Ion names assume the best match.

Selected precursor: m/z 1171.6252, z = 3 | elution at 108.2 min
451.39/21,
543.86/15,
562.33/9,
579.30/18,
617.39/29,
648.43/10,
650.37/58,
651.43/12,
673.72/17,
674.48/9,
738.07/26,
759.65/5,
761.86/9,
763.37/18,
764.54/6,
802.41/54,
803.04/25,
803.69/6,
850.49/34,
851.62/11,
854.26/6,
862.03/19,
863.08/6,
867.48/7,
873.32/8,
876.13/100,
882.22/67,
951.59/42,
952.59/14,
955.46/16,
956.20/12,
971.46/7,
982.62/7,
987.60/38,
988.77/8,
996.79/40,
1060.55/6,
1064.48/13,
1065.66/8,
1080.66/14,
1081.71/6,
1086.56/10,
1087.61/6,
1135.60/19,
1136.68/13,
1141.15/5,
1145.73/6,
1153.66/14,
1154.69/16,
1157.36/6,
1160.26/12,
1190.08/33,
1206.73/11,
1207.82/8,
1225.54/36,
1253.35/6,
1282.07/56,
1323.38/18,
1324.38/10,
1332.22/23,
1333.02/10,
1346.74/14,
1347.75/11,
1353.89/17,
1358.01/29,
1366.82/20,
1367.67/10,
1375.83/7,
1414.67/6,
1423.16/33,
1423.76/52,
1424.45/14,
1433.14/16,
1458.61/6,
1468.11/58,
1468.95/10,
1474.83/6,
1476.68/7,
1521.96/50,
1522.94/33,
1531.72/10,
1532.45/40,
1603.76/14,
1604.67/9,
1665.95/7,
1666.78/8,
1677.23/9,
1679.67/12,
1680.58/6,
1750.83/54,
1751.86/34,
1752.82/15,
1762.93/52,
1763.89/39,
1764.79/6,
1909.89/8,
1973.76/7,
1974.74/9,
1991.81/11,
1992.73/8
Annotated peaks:
  451.39 y1+
  579.30 y2+
  650.37 y3+
  763.37 y4+
  850.49 y5+
  951.59 y6+
  1135.60 y8+
  1206.73 y9+
  1353.89 y10+
  1521.96 y12+
  1665.95 y14+
  1762.93 y15+
  882.22 y15++
  955.46 y16++
  1433.14 y24++
  648.43 b3+
  971.46 b6+
  1086.56 b7+
  543.86 b7++
  617.39 b8++
  1346.74 b9+
  673.72 b9++
  1474.83 b10+
  738.07 b10++
  1603.76 b11+
  802.41 b11++
  1750.83 b12+
  876.13 b12++
  1991.81 b15+
  996.79 b15++
  1080.66 b17++
  1190.08 b19++
  1225.54 b20++
  1282.07 b21++
  1332.22 b22++
  1375.83 b23++
  1468.11 b25++
  1531.72 b26++
  562.33 y2-NH3+
  987.60 b15-H2O++
  1323.38 b22-H2O++
  1366.82 b23-H2O++
  1423.16 b24-H2O++
  651.43 y3+ iso1
  764.54 y4+ iso1
  851.62 y5+ iso1
  952.59 y6+ iso1
  1087.61 b7+ iso1
  1136.68 y8+ iso1
  1207.82 y9+ iso1
  1347.75 b9+ iso1
  1522.94 y12+ iso1
  1604.67 b11+ iso1
  1666.78 y14+ iso1
  1751.86 b12+ iso1
  1763.89 y15+ iso1
  1992.73 b15+ iso1
Sequence: [TMTpro]-TLEEGHDFIQEFPGSPAFAALTSIAQK[TMTpro] - 99%
Calculated monoisotopic mass: 3511.8484 Da | Explained intensity: 74% | Bond coverage: 20 of 26 | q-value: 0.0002 | Organism: Homo sapiens | Residues the ladder does not order: T1-E3, E4-H6, G14-S15, P16-A17

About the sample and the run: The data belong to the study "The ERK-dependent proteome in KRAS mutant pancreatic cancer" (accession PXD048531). Organism(s): Homo sapiens. Proteolytic enzyme: trypsin. The peptide ions were fragmented by CID; the mass spectrometer was Orbitrap Fusion Lumos. The fragment scans are low resolution (about ±0.5 m/z).